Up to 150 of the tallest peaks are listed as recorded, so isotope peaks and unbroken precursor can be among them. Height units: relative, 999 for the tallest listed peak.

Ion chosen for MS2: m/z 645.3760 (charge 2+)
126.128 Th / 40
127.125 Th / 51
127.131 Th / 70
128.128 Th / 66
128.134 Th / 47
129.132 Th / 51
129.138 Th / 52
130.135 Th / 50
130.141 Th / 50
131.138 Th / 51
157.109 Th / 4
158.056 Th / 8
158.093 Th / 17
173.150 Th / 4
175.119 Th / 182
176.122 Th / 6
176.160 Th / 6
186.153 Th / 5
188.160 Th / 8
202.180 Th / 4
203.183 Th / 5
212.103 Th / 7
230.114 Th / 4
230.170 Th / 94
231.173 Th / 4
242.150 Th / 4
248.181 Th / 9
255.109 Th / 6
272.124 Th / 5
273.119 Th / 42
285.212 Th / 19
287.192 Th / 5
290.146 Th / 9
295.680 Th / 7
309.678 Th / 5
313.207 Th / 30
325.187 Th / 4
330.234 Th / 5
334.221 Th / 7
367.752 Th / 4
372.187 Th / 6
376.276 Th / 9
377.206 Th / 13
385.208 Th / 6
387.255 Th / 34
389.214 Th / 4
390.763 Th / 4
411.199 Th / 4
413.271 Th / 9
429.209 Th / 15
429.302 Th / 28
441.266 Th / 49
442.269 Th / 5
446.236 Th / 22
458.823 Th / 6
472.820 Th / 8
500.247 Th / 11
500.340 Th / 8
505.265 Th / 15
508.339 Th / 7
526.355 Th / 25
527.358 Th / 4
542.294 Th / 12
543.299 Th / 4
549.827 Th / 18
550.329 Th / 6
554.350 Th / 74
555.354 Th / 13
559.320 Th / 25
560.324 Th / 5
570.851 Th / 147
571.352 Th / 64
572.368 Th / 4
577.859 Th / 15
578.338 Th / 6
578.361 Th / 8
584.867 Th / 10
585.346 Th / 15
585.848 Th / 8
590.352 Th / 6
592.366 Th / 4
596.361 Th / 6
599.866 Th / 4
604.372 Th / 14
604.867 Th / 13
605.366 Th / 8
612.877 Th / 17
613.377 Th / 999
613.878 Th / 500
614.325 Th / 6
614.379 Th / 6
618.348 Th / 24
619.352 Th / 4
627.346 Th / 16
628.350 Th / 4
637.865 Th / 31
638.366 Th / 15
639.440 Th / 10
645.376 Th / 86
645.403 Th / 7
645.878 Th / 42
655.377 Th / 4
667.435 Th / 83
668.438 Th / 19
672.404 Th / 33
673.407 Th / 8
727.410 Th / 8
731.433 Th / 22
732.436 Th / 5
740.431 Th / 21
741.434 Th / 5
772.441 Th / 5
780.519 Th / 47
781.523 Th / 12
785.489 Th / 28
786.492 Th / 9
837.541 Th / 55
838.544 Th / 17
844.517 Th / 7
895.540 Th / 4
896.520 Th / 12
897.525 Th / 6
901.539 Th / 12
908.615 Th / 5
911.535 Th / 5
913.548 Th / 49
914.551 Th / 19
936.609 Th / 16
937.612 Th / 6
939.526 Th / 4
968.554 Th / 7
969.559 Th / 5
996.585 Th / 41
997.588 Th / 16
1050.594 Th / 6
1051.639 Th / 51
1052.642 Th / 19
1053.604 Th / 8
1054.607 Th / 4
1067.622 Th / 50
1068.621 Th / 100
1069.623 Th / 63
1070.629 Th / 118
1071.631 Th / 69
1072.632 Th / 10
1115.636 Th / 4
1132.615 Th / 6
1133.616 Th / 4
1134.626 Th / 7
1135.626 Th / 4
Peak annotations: 613.377 = precursor-64^2, 613.878 = precursor-64^2 13C, 175.119 = y1, 230.170 = whole tag, 645.376 = precursor^2, 667.435 = b4-64, 554.350 = b3-64, 127.131 = reporter ion, 128.128 = reporter ion, 837.541 = b6-64, 129.138 = reporter ion, 131.138 = reporter ion, 127.125 = reporter ion, 1051.639 = b8-64, 129.132 = reporter ion, 130.141 = reporter ion, 130.135 = reporter ion, 441.266 = b2-64, 913.548 = y8, 128.134 = reporter ion, 780.519 = b5-64, 645.878 = precursor^2 13C, 273.119 = y2-17, 126.128 = reporter ion, 672.404 = y6, 785.489 = y7, 559.320 = y5, 618.348 = b3, 446.236 = y4, 731.433 = b4, 1052.642 = b8-64 13C, 914.551 = y8 13C, 668.438 = b4-64 13C, 158.093 = y1-17, 838.544 = b6-64 13C, 936.609 = b7-64, 429.209 = y4-17, 505.265 = b2, 555.354 = b3-64 13C, 377.206 = b1, 781.523 = b5-64 13C, 896.520 = y8-17, 901.539 = b6, 542.294 = y5-17, 290.146 = y2, 786.492 = y7 13C, 673.407 = y6 13C, 844.517 = b5, 176.122 = y1 13C, 372.187 = y3-17, 937.612 = b7-64 13C, 897.525 = y8-17 13C, 614.379 = precursor-64^2 13C2, 590.352 = a3, 732.436 = b4 13C, 560.324 = y5 13C, 442.269 = b2-64 13C, 895.540 = y8-18, 231.173 = whole tag 13C, 655.377 = y6-17, 619.352 = b3 13C, 389.214 = y3, 1115.636 = b8, 157.109 = y1-18, 543.299 = y5-17 13C
Matches:
1. (+229.16)-M(+15.99)QIILGVDR: 0.99
Modified residues: a TMT 6/10/11-plex tag on the N-terminus and oxidation on M1; Explained intensity: 71%; Bond coverage: 8 of 8; From protein: BcDNA.GH08860 (Tps1, Q9Y119); Location: 300-308; Observed mass: 1288.737 Da

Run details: Organism of origin: Drosophila melanogaster. Recorded for this sample: run type: fraction series; strain: w1118; material: thorax (skeletal muscle), male; mixed conditions: age 1 week and 8 weeks; fraction: 12. Enzyme: trypsin. Note that the data were acquired on Orbitrap Fusion with HCD fragmentation.